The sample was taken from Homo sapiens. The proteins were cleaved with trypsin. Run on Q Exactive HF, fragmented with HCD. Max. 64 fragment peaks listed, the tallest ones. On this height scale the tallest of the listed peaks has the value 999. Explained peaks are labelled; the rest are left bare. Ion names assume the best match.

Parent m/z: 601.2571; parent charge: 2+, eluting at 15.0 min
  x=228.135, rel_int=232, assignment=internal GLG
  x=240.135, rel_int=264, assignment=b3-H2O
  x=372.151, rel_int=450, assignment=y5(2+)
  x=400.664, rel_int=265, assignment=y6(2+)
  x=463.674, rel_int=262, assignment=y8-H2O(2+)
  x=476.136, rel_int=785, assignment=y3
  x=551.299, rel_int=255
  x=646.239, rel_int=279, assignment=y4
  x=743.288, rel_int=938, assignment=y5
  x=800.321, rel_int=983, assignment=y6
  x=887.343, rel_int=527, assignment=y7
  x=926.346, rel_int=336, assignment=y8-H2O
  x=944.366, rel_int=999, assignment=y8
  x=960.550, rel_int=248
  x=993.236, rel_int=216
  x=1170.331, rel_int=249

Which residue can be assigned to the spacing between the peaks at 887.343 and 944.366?
Here the gap is 57.023, a match for glycine (G) with its residue mass of 57.021.

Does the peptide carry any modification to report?
Yes, specifically acetylation on K8, carbamidomethylation on C9 and carbamidomethylation on C10.

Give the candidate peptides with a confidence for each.
SGLGSGPK[Acetyl]C[Carbamidomethyl]C[Carbamidomethyl]H, 99%

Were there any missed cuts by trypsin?
Missed sites: 0.

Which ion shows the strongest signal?
m/z 944.366 represents y8, namely the last 8 residues (GSGPKCCH), charge 1+.